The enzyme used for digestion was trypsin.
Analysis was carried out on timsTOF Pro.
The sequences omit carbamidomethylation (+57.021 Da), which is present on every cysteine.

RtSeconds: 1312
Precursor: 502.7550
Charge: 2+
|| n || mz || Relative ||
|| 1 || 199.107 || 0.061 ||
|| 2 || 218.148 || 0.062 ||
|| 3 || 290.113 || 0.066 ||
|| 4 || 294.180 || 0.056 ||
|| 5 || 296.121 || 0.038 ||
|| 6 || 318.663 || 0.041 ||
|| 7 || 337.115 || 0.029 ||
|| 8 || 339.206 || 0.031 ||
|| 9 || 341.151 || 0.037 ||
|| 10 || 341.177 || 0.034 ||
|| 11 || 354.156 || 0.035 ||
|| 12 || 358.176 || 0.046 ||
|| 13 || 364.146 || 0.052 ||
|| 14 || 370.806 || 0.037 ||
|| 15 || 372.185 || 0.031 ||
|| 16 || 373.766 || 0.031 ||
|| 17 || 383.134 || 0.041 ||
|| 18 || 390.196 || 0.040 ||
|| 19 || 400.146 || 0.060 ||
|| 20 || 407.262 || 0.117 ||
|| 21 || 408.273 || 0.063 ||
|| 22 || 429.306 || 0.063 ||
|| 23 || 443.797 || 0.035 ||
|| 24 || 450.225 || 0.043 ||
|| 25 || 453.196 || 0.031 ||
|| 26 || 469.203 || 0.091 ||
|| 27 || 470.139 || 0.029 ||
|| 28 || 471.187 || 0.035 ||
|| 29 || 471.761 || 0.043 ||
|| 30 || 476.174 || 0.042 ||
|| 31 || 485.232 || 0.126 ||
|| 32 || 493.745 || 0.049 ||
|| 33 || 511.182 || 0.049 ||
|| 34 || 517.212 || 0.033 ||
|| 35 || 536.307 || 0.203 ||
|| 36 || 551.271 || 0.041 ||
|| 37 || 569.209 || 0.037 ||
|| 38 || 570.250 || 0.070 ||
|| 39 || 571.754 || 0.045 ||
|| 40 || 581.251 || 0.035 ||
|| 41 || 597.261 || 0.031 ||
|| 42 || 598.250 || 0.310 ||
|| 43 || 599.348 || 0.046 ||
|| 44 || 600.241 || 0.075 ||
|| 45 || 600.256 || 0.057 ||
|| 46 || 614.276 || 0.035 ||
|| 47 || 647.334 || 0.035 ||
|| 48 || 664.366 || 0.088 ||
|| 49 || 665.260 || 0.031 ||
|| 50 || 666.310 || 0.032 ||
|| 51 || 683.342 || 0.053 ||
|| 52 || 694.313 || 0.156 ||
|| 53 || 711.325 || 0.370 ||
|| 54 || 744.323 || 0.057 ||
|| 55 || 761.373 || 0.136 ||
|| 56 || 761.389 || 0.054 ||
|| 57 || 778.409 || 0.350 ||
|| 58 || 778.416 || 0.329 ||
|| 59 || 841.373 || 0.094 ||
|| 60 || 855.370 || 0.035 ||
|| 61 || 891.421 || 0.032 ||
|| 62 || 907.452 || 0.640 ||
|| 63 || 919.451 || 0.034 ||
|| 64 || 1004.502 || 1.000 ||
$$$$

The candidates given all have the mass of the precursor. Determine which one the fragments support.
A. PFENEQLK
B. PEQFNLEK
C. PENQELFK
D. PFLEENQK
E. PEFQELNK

Answer: C, PENQELFK.

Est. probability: 99%
Labelled peaks: [(199.107, "a2"), (294.180, "y2"), (407.262, "y3"), (469.203, "b4"), (485.232, "internal-NQEL"), (493.745, "precursor-H2O²⁺"), (536.307, "y4"), (570.250, "a5"), (598.250, "b5"), (647.334, "y5-NH3"), (664.366, "y5"), (694.313, "b6-NH3"), (711.325, "b6"), (761.389, "y6-NH3"), (778.409, "y6"), (841.373, "b7-NH3"), (907.452, "y7"), (1004.502, "precursor")]